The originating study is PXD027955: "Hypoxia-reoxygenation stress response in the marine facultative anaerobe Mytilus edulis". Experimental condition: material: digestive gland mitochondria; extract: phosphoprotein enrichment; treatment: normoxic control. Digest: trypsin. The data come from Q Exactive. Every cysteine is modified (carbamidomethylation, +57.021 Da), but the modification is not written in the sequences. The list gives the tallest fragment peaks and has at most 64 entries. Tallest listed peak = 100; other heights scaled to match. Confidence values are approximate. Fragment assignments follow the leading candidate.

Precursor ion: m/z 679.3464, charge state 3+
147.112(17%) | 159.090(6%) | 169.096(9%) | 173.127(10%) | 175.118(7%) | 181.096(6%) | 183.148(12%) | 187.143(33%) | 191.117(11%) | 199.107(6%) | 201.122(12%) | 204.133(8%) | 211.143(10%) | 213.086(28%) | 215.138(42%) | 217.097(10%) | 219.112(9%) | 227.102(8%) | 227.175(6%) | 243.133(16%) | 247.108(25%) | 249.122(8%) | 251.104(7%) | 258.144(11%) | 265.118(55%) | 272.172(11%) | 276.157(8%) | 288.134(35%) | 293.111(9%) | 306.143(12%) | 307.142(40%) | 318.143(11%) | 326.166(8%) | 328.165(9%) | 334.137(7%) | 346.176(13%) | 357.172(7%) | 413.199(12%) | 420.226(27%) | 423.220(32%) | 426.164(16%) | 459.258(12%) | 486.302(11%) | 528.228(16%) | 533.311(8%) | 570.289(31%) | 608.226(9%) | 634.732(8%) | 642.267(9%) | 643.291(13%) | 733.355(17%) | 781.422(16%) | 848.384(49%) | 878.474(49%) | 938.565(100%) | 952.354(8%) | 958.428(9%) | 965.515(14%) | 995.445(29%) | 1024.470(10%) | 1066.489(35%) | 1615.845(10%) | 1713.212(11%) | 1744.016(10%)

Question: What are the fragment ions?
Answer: 147.112 is y1; 215.138 is a2; 243.133 is b2; 307.142 is y2; 326.166 is b3-H2O; 328.165 is int. PTF-H2O; 346.176 is int. PTF; 413.199 is b4-H2O; 420.226 is y3; 459.258 is int. PTFI; 528.228 is int. PDISD; 533.311 is y4; 643.291 is b6; 781.422 is y6; 878.474 is y7; 958.428 is b9; 965.515 is y8

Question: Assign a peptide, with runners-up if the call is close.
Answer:
* IETSPDISDLSPTFILCK (confidence 0.99)
Probable co-eluting peptide: EYAFDYFFEK, 2+, precursor 679.80. Ions: 293.111 is b2; 423.220 is y3; 570.289 is y4; 733.355 is y5; 848.384 is y6; 995.445 is y7; 1066.489 is y8